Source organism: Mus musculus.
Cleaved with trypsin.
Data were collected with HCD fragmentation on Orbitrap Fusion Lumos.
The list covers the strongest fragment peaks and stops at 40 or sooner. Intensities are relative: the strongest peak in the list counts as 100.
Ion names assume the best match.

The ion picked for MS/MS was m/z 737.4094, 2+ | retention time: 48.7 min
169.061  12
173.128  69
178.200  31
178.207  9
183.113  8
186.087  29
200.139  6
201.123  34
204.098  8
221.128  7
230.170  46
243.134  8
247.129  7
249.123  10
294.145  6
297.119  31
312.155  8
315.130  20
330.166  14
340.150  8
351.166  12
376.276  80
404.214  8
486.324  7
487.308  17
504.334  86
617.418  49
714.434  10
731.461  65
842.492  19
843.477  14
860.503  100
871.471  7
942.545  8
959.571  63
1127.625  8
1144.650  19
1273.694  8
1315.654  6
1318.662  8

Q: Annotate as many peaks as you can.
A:
a2 173.128
b2-H2O 183.113
GQ internal 186.087
b2 201.123
cleaved tag 230.170
LE internal 243.134
EGQ-H2O internal 297.119
b3-H2O 312.155
EGQ internal 315.130
b3 330.166
y1 376.276
y2-H2O 486.324
y2-NH3 487.308
y2 504.334
y3 617.418
y4-NH3 714.434
y4 731.461
y5-H2O 842.492
y5-NH3 843.477
y5 860.503
y6-NH3 942.545
y6 959.571
y8-NH3 1127.625
y8 1144.650
y9 1273.694

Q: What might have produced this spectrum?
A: {"SLEGQVENLQK(tmt)": "99%"}

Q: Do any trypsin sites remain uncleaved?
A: It has none.